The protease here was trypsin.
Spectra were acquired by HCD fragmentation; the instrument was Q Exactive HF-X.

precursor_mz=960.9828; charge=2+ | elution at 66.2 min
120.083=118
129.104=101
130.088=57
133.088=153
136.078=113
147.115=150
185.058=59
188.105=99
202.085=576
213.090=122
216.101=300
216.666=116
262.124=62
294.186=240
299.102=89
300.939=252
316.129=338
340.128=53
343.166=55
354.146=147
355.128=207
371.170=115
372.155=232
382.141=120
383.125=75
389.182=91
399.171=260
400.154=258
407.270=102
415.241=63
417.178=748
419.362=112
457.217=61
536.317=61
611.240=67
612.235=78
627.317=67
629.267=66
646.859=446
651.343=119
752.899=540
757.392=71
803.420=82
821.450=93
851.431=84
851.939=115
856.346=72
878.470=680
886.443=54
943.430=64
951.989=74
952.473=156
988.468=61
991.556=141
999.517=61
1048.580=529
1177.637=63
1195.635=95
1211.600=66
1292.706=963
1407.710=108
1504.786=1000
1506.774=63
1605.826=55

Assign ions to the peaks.
y1 +K at 147.115; y2 +F at 294.186; y3 +L at 407.270; y4 +E at 536.317; y5 +D at 651.343; y7 +GL at 821.450; y8 +G at 878.470; y9 +L at 991.556; y10 +G at 1048.580; y12 +PF at 1292.706; y12^2+ at 646.859; y14 +PD at 1504.786; y14^2+ at 752.899; y15 +T at 1605.826; y15^2+ at 803.420; b2 +SN at 202.085; b3 +N at 316.129; b4 +T at 417.178; b6 +PD at 629.267; y1-18 at 129.104; y1-17 at 130.088; y11-18 at 1177.637; y16-18^2+ at 851.431; y16-17^2+ at 851.939; b2-17 at 185.058; b3-17 at 299.102; b4-18 at 399.171; b4-17 at 400.154; b6-17 at 612.235; a4 at 389.182; parent-18^2+ at 951.989; parent-17^2+ at 952.473; int NT-28 at 188.105; int PD at 213.090; int NT at 216.101; int GGLD at 343.166; int PFGL at 415.241; int PDPF at 457.217; int PDPFGL at 627.317; Imm-F at 120.083

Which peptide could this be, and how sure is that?
SNNTPDPFGLGGLDELFK
Match confidence: 99%
Next best: n/a

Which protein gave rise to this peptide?
ATP-dependent Clp protease ATP-binding subunit (RAK27_07460, A0AAW9K242, Carnobacterium maltaromaticum), residues 50 to 67.

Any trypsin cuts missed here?
Count: 0.